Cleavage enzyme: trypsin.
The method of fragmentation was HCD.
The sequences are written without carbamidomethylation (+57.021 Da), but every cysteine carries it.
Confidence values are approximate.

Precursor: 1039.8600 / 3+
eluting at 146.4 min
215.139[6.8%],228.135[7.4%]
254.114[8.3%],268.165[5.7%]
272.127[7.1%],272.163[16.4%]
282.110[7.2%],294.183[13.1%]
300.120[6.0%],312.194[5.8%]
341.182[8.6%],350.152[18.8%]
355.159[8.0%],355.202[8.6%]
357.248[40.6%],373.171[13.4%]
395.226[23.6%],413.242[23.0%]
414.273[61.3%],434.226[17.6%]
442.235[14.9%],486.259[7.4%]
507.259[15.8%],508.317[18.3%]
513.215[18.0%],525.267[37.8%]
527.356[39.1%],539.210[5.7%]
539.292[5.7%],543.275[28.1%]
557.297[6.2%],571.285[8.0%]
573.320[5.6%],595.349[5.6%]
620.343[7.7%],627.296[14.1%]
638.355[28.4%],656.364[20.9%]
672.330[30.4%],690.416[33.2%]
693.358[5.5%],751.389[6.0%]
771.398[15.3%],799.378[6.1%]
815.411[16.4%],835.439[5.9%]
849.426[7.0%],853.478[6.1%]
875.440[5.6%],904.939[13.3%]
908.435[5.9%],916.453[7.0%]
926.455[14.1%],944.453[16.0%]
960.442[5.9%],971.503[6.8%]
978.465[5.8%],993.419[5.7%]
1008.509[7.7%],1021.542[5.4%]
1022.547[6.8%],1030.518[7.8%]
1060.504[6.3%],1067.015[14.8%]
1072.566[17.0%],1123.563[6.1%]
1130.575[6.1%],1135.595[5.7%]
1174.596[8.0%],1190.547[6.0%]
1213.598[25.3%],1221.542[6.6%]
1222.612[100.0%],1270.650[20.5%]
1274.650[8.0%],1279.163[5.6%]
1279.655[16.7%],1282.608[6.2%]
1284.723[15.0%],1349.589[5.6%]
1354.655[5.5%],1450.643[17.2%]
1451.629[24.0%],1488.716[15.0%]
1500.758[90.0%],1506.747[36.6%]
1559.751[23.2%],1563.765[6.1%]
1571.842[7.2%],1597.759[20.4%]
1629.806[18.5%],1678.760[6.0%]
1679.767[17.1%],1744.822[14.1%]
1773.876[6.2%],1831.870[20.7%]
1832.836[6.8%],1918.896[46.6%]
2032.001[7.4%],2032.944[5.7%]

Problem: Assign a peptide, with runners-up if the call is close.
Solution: AVTSTTIPTLTISSDEPETTTSLVTHSEAK, 0.99

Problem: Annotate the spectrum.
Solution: {"b3": 272.163, "internal-TIP-H2O": 294.183, "internal-TIP": 312.194, "b4-H2O": 341.182, "internal-TTIP": 413.242, "y4": 434.226, "b5-H2O": 442.235, "y9++": 486.259, "b6-H2O": 543.275, "y5": 571.285, "b7-H2O": 656.364, "y6": 672.330, "y13-H2O++": 693.358, "y7": 771.398, "y15++": 815.411, "y9": 971.503, "y20++": 1067.015, "y10": 1072.566, "y21++": 1123.563, "y23-H2O++": 1213.598, "y23++": 1222.612, "y24-NH3++": 1270.650, "y12": 1274.650, "y24++": 1279.163, "y24++ 13C": 1279.655, "y14": 1500.758, "y15": 1629.806, "y16": 1744.822, "y17": 1831.870, "y18": 1918.896, "y19": 2032.001}

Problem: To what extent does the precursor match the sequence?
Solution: The expected m/z is 1039.8610, making the error -1.0 ppm.

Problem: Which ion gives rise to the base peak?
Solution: m/z: 1222.612 | Ion: y23++ | Description: the last 23 residues (PTLTISSDEPETTTSLVTHSEAK), charge 2+

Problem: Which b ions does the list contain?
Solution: b3.